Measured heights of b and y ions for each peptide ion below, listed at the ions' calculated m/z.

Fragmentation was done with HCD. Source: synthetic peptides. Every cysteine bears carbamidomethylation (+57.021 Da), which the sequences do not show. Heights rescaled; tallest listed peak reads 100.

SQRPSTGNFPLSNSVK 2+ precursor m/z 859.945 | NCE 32
147.113	38	y1
216.098	10	b2
246.181	26	y2
333.213	27	y3
372.199	42	b3
414.702	3	b8++
447.256	20	y4
488.236	16	b9++
534.288	36	y5
536.762	19	b10++
556.284	4	b5
593.304	10	b11++
636.820	4	b12++
657.331	7	b6
674.349	6	y13++
714.353	7	b7
737.358	12	b14++
744.425	44	y7
752.399	5	y14++
828.396	37	b8
891.493	5	y8
975.464	100	b9
1005.536	3	y9
1062.558	5	y10
1072.517	3	b10
1163.605	4	y11
1185.601	39	b11
1272.633	15	b12
1347.690	18	y13
1386.676	15	b13
1473.708	11	b14
1572.776	6	b15

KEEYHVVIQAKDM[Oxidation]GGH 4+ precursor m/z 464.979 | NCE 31
156.077	100	y1
213.098	6	y2
258.145	3	b2
266.595	3	y5++
270.120	11	y3
344.158	35	b5++
366.161	7	y7++
387.187	5	b3
393.693	19	b6++
417.155	11	y4
430.190	17	y8++
436.556	8	y12+++
443.227	13	b7++
480.921	3	b12+++
486.732	35	y9++
490.910	6	y13+++
499.769	7	b8++
532.182	23	y5
533.924	4	y14+++
536.266	32	y10++
550.251	13	b4
563.798	5	b9++
576.939	18	y15+++
585.800	15	y11++
599.317	4	b10++
654.330	5	y12++
660.277	9	y6
687.310	32	b5
731.314	17	y7
786.378	5	b6
800.383	3	y14++
859.373	8	y8
885.446	3	b7
972.457	3	y9

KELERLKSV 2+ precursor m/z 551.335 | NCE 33
118.086	4	y1
205.118	18	y2
258.145	7	b2
333.213	6	y3
371.229	5	b3
422.766	2	y7++
449.279	36	b7++
487.287	4	y8++
492.795	15	b8++
602.398	11	y5
656.373	5	b5
731.441	17	y6
769.457	24	b6
844.525	90	y7
897.552	20	b7
973.568	100	y8

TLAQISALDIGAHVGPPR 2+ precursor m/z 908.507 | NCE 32
175.119	3	y1
215.139	32	b2
272.172	1	y2
286.176	12	b3
369.224	11	y3
414.235	25	b4
426.246	33	y4
452.262	1	y9++
525.314	10	y5
527.319	8	b5
566.317	3	y11++
601.836	2	y12++
614.351	3	b6
645.352	7	y13++
662.373	13	y6
685.388	3	b7
701.894	6	y14++
733.410	7	y7
765.923	5	y15++
790.432	37	y8
798.472	2	b8
801.442	12	y16++
903.516	39	y9
913.499	3	b9
1018.543	42	y10
1131.627	35	y11
1202.664	29	y12
1289.696	100	y13
1291.700	5	b13
1390.769	4	b14
1402.780	32	y14
1447.790	3	b15
1530.839	4	y15
1601.876	5	y16

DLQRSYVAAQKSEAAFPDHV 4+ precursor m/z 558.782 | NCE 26
118.086	13	y1
229.118	16	b2
234.116	17	y4++
255.145	14	y2
307.650	13	y5++
357.177	7	b3
382.190	11	b6++
431.725	10	b7++
467.225	75	y4
513.278	4	b4
550.772	4	y10++
614.293	23	y5
614.801	5	y11++
625.983	6	y17+++
650.320	31	y12++
668.669	32	y18+++
685.330	12	y6
685.839	100	y13++
735.373	35	y14++
738.876	8	b13++
756.367	5	y7
763.373	50	b6
774.394	16	b14++
809.913	15	b15++
862.442	26	b7
933.479	11	b8
972.442	7	y9
1004.516	5	b9
1132.575	8	b10

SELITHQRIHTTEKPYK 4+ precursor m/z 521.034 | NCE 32
147.113	11	y1
217.082	60	b2
310.176	4	y2
330.166	10	b3
407.229	18	y3
433.735	4	y7++
467.593	2	y11+++
513.279	16	y12+++
535.324	6	y4
546.962	41	y13+++
584.657	41	y14+++
608.333	4	b10++
622.351	100	y15+++
636.857	4	y10++
645.674	2	b16+++
664.366	4	y5
665.365	12	y16+++
681.357	3	b6
700.886	13	y11++
765.414	5	y6
769.415	13	y12++
819.939	28	y13++
866.462	7	y7
876.481	2	y14++

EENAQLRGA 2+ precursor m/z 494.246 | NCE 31
147.076	8	y2
259.092	17	b2
303.178	48	y3
373.135	5	b3
416.262	95	y4
444.173	3	b4
544.320	85	y5
615.357	66	y6
729.400	100	y7
841.416	4	b7
858.443	9	y8

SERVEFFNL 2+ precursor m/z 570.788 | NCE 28
132.102	18	y1
217.082	2	b2
246.145	36	y2
373.183	7	b3
374.685	7	b6++
393.213	4	y3
448.219	8	b7++
472.251	7	b4
505.241	5	b8++
540.282	2	y4
601.294	45	b5
748.362	100	b6
895.431	97	b7
924.494	2	y7
1009.474	51	b8